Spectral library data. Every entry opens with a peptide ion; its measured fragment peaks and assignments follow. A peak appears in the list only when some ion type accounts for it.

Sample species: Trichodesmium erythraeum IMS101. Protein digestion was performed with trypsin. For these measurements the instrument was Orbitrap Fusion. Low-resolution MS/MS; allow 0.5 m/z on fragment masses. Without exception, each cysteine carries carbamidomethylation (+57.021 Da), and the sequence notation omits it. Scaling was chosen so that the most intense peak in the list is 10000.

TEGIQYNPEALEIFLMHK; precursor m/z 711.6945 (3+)
203.1 [4975] <a2>
231.0 [5447] <b2>
266.1 [2057] <y2-H2O>
284.1 [3617] <y2>
288.1 [10000] <b3>
415.2 [3030] <y3>
517.2 [2997] <b9 2+>
528.2 [2833] <y4>
675.2 [3908] <y5>
788.3 [2650] <y6 or b7-H2O>
789.3 [3439] <b7-NH3>
917.4 [2542] <y7>
1030.5 [2444] <y8>
1327.6 [2314] <y11>
Probability: 0.99

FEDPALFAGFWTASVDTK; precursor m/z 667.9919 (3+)
147.0 [2324] <y1>
159.0 [9419] <imm. W>
248.1 [4395] <y2>
363.1 [3488] <y3>
392.0 [2199] <b3>
462.2 [1854] <y4>
539.2 [2321] <b10-H2O 2+>
549.2 [5393] <y5>
560.1 [3186] <b5>
620.3 [7465] <y6>
621.2 [2577] <y6 isotope>
673.2 [4844] <b6>
703.2 [2312] <y7-H2O>
721.2 [10000] <y7>
722.2 [2955] <y7 isotope>
820.4 [3149] <b7 or b15 2+>
907.3 [3644] <y8>
Probability: 0.99